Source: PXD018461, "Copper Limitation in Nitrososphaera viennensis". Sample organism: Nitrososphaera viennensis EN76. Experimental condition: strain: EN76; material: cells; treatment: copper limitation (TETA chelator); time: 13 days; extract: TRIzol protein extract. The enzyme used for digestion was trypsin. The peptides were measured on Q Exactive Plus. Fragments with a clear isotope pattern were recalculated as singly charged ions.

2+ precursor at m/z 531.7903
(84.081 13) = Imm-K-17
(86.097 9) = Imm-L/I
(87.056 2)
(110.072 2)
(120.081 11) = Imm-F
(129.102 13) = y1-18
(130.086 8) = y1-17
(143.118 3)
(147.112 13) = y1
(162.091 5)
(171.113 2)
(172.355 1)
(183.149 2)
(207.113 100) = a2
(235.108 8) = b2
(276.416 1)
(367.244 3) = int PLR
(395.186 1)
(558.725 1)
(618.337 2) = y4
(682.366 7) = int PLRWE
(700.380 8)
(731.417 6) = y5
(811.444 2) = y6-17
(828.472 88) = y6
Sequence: SFPLRWEK (99%)
Mods: none
Formula: C51H75N13O12
Precursor mass error: +0.2 ppm
Matched intensity: 91%
Organism: Nitrososphaera viennensis
Observed mass: 1061.566 Da
Order taken from the database: S1-F2, R5-E7